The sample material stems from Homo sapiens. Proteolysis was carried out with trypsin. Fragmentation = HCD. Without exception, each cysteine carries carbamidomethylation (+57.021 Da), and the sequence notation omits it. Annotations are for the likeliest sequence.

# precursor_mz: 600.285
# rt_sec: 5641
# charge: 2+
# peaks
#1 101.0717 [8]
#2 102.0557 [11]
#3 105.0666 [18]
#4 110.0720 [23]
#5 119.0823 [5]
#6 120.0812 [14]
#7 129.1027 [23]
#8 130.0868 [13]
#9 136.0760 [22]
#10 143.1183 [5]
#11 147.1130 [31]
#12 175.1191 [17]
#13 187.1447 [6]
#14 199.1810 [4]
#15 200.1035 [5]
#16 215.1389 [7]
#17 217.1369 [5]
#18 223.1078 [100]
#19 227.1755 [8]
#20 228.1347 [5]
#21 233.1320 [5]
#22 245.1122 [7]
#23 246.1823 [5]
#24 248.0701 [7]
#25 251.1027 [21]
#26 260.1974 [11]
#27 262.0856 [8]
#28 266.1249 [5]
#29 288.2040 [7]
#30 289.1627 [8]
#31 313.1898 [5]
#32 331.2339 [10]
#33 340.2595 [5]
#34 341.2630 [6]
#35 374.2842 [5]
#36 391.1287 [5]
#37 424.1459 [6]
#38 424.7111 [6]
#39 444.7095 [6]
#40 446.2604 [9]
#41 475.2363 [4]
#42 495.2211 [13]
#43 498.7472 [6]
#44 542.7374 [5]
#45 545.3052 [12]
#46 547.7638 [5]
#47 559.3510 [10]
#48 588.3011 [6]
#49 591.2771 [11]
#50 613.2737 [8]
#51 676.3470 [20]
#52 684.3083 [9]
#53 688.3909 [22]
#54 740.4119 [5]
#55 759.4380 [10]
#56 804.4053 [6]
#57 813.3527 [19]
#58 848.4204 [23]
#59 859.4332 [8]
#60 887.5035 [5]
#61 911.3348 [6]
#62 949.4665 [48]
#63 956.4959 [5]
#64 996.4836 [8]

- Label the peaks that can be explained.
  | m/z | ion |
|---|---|
| 147.11 | y(1) |
| 260.20 | y(2) |
| 331.23 | y(3) |
| 446.26 | y(4) |
| 559.35 | y(5) |
| 688.39 | y(6) |
| 848.42 | y(7) |
| 424.71 | y(7)^2 |
| 949.47 | y(8) |
| 475.24 | y(8)^2 |
| 251.10 | b(2) |
| 129.10 | y(1)-H2O |
| 130.09 | y(1)-NH3 |
| 547.76 | y(9)-H2O^2 |
| 223.11 | a(2) |
| 591.28 | p-H2O^2 |
| 262.09 | int. TC |
| 391.13 | int. TCE |
| 102.06 | imm. E |
| 136.08 | imm. Y |

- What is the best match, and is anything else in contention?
  SYTCEIDALK
Confidence: 99%

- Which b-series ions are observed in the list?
  b2.

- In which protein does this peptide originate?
  Desmin (DES, P17661), residues 330 to 339.

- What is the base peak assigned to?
  m/z 223.1078 corresponds to a(2), i.e. the first 2 residues (SY), charge 1+, minus CO.